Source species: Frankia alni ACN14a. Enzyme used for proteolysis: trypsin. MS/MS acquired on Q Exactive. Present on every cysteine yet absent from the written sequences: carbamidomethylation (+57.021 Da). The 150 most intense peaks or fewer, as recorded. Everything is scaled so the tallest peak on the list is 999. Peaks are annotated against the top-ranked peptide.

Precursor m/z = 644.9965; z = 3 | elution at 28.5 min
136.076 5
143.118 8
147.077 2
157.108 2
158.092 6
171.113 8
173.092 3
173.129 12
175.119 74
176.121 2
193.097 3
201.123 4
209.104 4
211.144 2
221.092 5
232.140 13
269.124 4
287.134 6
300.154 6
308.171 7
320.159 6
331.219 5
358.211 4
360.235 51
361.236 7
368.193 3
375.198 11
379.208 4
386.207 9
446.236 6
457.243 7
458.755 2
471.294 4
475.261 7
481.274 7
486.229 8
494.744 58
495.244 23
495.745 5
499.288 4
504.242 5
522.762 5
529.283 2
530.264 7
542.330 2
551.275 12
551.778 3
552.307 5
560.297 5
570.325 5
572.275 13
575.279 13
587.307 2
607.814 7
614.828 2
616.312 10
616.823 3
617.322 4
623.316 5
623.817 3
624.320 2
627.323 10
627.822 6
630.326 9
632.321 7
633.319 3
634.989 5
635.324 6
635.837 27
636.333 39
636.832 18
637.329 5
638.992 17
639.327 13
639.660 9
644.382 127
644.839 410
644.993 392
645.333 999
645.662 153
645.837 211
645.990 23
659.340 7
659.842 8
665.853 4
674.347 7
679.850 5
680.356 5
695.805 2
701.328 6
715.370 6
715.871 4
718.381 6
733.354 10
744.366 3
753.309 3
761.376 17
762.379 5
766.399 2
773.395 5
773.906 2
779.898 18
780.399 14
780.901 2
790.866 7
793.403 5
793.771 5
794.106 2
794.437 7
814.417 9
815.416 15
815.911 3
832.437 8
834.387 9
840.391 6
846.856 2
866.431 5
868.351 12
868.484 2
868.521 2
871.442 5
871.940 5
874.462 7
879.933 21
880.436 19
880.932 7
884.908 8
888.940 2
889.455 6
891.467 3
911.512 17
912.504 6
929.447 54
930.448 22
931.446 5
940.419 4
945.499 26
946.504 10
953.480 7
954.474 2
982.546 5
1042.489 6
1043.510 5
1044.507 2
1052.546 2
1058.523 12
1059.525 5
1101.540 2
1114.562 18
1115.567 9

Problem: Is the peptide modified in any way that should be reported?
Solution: None.

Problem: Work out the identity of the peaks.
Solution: precursor+++ = 644.993, y1 = 175.119, b9++ = 494.744, y9 = 945.499, b9++ isotope = 495.244, b17++ = 879.933, b17++ isotope = 880.436, b15++ = 779.898, y7 = 761.376, precursor-H2O+++ = 638.992, b16++ = 815.416, b15++ isotope = 780.399, precursor-H2O+++ isotope = 639.327, y5 = 575.279, y3 = 375.198, b6 = 616.312, y9 isotope = 946.504, b12++ = 630.326, precursor-H2O+++ 2nd isotope = 639.660, y4-H2O = 486.229, y12++ isotope = 659.842, y6 = 674.347, b17++ 2nd isotope = 880.932, b10++ = 530.264, y12++ = 659.340, y8 = 874.462, b10-NH3 = 1042.489, int DAL = 300.154, b14++ = 715.370, y2-NH3 = 287.134, y1-NH3 = 158.092, y4 = 504.242, y16-NH3++ isotope = 871.940, y16-NH3++ = 871.442, b13++ = 679.850, y7 isotope = 762.379, b9++ 2nd isotope = 495.745, b13++ isotope = 680.356, y10-NH3 = 1043.510, y14++ = 773.395, b14++ isotope = 715.871, b16++ isotope = 815.911, y1 isotope = 176.121, y1-H2O = 157.108, y10-NH3 isotope = 1044.507, b15++ 2nd isotope = 780.901, a2 = 147.077

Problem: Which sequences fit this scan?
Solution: SSGRIDRTDALSVAEAER (near certain)